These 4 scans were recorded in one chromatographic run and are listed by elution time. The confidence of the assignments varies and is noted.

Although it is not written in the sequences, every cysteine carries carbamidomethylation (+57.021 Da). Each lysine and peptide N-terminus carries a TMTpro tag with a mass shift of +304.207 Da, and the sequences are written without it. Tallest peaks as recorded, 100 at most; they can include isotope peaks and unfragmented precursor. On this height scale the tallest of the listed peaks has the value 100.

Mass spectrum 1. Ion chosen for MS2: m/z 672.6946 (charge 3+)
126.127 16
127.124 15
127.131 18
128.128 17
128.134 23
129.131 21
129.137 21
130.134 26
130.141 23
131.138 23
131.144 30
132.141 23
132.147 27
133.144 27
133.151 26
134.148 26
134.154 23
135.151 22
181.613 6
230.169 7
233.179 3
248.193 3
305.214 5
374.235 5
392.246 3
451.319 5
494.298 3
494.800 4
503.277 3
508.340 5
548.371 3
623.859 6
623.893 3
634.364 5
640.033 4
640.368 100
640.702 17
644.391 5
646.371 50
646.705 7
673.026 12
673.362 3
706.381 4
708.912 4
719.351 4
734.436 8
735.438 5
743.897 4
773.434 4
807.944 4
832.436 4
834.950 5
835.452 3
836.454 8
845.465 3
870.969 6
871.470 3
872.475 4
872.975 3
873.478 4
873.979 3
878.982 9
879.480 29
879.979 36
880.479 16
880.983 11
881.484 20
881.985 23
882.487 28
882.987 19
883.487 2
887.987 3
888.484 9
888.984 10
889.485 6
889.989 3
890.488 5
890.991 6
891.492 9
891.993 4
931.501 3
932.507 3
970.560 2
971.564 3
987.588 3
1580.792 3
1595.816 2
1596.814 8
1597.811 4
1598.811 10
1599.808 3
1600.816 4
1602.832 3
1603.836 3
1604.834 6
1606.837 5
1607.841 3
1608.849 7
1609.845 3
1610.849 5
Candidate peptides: {"S[Phospho]EESIVPRPEGK": 0.85}
Precursor error: +1.7 ppm
Backbone bonds with an ion: 4 of 11
Species: Homo sapiens
Annotated peaks: 126.127 [reporter], 127.124 [reporter], 127.131 [reporter], 128.128 [reporter], 128.134 [reporter], 129.131 [reporter], 129.137 [reporter], 130.134 [reporter], 130.141 [reporter], 131.138 [reporter], 131.144 [reporter], 132.141 [reporter], 132.147 [reporter], 133.144 [reporter], 133.151 [reporter], 134.148 [reporter], 134.154 [reporter], 135.151 [reporter], 305.214 [whole tag], 451.319 [y1], 494.298 [y6(2+)], 503.277 [b2-H3PO4], 508.340 [y2], 640.033 [prec-H3PO4(3+)], 719.351 [b4-H3PO4], 734.436 [y4], 735.438 [y4 M+1], 832.436 [b5-H3PO4], 931.501 [b6-H3PO4], 932.507 [b6-H3PO4 M+1], 970.560 [y6-NH3], 987.588 [y6]

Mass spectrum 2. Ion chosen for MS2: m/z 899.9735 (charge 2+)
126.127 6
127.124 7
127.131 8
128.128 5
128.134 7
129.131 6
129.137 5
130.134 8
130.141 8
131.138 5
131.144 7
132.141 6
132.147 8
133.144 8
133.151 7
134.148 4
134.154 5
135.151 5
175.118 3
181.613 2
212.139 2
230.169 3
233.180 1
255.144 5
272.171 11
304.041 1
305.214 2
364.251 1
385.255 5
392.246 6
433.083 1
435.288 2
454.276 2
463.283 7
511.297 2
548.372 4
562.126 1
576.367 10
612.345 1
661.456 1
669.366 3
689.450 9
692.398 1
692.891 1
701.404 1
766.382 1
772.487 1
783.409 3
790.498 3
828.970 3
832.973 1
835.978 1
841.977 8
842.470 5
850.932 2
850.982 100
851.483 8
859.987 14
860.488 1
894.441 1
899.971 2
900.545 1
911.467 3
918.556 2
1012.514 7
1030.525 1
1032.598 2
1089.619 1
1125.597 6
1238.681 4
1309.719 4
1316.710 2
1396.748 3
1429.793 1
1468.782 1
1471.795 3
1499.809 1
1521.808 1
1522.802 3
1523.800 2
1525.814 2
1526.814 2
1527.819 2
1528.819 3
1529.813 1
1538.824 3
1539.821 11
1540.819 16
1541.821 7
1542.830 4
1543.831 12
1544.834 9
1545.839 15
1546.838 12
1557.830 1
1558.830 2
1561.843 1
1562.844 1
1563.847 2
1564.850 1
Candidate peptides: {"SALLTQNGTGS[Phospho]LPR": 0.98}
Precursor error: +0.8 ppm
Backbone bonds with an ion: 11 of 13
Species: Homo sapiens
Annotated peaks: 126.127 [reporter], 127.124 [reporter], 127.131 [reporter], 128.128 [reporter], 128.134 [reporter], 129.131 [reporter], 129.137 [reporter], 130.134 [reporter], 130.141 [reporter], 131.138 [reporter], 131.144 [reporter], 132.141 [reporter], 132.147 [reporter], 133.144 [reporter], 133.151 [reporter], 134.148 [reporter], 134.154 [reporter], 135.151 [reporter], 175.118 [y1], 255.144 [y2-NH3], 272.171 [y2], 305.214 [whole tag], 364.251 [a1], 385.255 [y3], 392.246 [b1], 435.288 [a2], 454.276 [y4-H3PO4], 463.283 [b2], 511.297 [y5-H3PO4], 548.372 [a3], 576.367 [b3], 612.345 [y6-H3PO4], 661.456 [a4], 669.366 [y7-H3PO4], 689.450 [b4], 772.487 [b5-H2O], 783.409 [y8-H3PO4], 790.498 [b5], 850.982 [prec-H3PO4(2+)], 851.483 [prec-H3PO4(2+) M+1], 899.971 [prec(2+)], 911.467 [y9-H3PO4], 918.556 [b6], 1012.514 [y10-H3PO4], 1032.598 [b7], 1089.619 [b8], 1125.597 [y11-H3PO4], 1238.681 [y12-H3PO4], 1309.719 [y13-H3PO4], 1316.710 [b11-H3PO4], 1429.793 [b12-H3PO4]

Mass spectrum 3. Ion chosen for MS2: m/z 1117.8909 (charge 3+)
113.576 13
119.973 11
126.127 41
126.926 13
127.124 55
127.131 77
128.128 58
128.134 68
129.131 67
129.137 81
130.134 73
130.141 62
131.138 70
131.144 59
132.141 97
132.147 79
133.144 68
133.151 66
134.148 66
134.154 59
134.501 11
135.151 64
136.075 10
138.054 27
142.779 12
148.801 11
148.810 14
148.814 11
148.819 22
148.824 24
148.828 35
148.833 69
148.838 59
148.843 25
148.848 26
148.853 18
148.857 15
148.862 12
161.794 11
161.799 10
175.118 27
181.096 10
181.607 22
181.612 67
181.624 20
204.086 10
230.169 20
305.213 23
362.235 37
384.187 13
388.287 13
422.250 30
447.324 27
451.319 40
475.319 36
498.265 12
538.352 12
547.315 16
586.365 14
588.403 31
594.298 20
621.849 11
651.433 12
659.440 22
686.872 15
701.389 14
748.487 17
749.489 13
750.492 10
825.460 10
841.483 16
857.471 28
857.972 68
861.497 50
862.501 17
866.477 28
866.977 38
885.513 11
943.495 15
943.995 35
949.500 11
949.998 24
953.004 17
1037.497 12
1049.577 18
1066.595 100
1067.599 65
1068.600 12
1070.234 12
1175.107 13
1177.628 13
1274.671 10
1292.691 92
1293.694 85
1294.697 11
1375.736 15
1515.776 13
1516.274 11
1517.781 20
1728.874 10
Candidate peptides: {"GLLASDLNTDGDM[Oxidation]RVT[Phospho]PEPGAGPTQGLLR": 0.65, "GLLASDLNT[Phospho]DGDM[Oxidation]RVTPEPGAGPTQGLLR": 0.20, "GLLAS[Phospho]DLNTDGDM[Oxidation]RVTPEPGAGPTQGLLR": 0.05}
Species: Homo sapiens
Annotated peaks (top candidate): 126.127 [reporter], 127.124 [reporter], 127.131 [reporter], 128.128 [reporter], 128.134 [reporter], 129.131 [reporter], 129.137 [reporter], 130.134 [reporter], 130.141 [reporter], 131.138 [reporter], 131.144 [reporter], 132.141 [reporter], 132.147 [reporter], 133.144 [reporter], 133.151 [reporter], 134.148 [reporter], 134.154 [reporter], 135.151 [reporter], 175.118 [y1], 305.213 [whole tag], 362.235 [b1], 384.187 [GPTQ internal], 447.324 [a2], 475.319 [b2], 586.365 [y5], 588.403 [b3], 659.440 [b4], 841.483 [y8], 861.497 [b6], 862.501 [b6 M+1], 1049.577 [y11-NH3], 1066.595 [y11], 1067.599 [y11 M+1], 1068.600 [y11 M+2], 1177.628 [y12-H2O], 1274.671 [y13-H2O], 1292.691 [y13], 1293.694 [y13 M+1], 1294.697 [y13 M+2], 1375.736 [y14-H3PO4], 1728.874 [y16]

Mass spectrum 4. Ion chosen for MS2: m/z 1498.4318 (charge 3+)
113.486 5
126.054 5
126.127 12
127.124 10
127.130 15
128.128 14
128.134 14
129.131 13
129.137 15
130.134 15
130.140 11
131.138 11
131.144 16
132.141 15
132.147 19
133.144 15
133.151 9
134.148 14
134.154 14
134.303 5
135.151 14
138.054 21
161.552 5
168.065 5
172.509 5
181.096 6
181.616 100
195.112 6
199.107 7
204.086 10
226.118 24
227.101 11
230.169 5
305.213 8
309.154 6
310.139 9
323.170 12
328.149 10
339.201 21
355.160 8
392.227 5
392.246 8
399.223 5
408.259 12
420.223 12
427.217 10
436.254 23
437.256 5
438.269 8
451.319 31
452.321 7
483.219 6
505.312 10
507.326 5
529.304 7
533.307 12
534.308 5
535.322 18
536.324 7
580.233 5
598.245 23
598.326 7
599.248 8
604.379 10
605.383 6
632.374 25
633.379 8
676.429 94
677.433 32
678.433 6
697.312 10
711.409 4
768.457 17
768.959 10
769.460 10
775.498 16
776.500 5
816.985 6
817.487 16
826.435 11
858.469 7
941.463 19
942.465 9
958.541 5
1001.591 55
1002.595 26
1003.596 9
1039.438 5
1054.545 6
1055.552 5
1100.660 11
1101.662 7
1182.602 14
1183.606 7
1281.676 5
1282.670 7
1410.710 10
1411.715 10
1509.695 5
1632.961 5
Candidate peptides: {"SHS[Phospho]LDDLQVEPGAEQDVPTEVTEPPPQIVPEVPQK": 0.99}
Precursor error: +4.2 ppm
Backbone bonds with an ion: 10 of 34
Species: Homo sapiens
Annotated peaks: 126.127 [reporter], 127.124 [reporter], 127.130 [reporter], 128.128 [reporter], 128.134 [reporter], 129.131 [reporter], 129.137 [reporter], 130.134 [reporter], 130.140 [reporter], 131.138 [reporter], 131.144 [reporter], 132.141 [reporter], 132.147 [reporter], 133.144 [reporter], 133.151 [reporter], 134.148 [reporter], 134.154 [reporter], 135.151 [reporter], 226.118 [PGA internal], 305.213 [whole tag], 310.139 [PTE-H2O internal], 323.170 [PPQ internal], 328.149 [PTE internal], 339.201 [PQI internal], 355.160 [EPGA internal], 392.246 [b1], 420.223 [PPPQ internal], 427.217 [VPTE internal], 436.254 [PPQI internal], 437.256 [PPQI internal M+1], 438.269 [PQIV internal], 451.319 [y1], 452.321 [y1 M+1], 483.219 [PGAEQ internal], 529.304 [b2], 533.307 [PPPQI internal], 534.308 [PPPQI internal M+1], 535.322 [PPQIV internal], 536.324 [PPQIV internal M+1], 598.245 [PGAEQD internal], 598.326 [b3-H3PO4], 599.248 [PGAEQD internal M+1], 632.374 [PPPQIV internal], 633.379 [PPPQIV internal M+1], 676.429 [y3], 677.433 [y3 M+1], 678.433 [y3 M+2], 711.409 [b4-H3PO4], 768.457 [y11(2+)], 768.959 [y11(2+) M+1], 769.460 [y11(2+) M+2], 775.498 [y4], 776.500 [y4 M+1], 816.985 [y12(2+)], 826.435 [b5-H3PO4], 941.463 [b6-H3PO4], 942.465 [b6-H3PO4 M+1], 1001.591 [y6], 1002.595 [y6 M+1], 1003.596 [y6 M+2], 1039.438 [b6], 1054.545 [b7-H3PO4], 1055.552 [b7-H3PO4 M+1], 1100.660 [y7], 1101.662 [y7 M+1], 1182.602 [b8-H3PO4], 1183.606 [b8-H3PO4 M+1], 1281.676 [b9-H3PO4], 1282.670 [b9-H3PO4 M+1], 1410.710 [b10-H3PO4], 1411.715 [b10-H3PO4 M+1], 1632.961 [y12]

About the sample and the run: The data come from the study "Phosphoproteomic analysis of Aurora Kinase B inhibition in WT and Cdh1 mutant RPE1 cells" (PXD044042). The sample under study is from Homo sapiens. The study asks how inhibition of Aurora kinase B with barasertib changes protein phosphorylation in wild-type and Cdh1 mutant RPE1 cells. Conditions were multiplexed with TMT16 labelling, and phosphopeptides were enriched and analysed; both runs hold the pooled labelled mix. The sample: strain: RPE1; material: cells; tmt mix: wild type and Cdh1 mutant, barasertib and untreated. Proteins were subjected to digestion with trypsin. Instrument: Orbitrap Eclipse (fragmentation by HCD).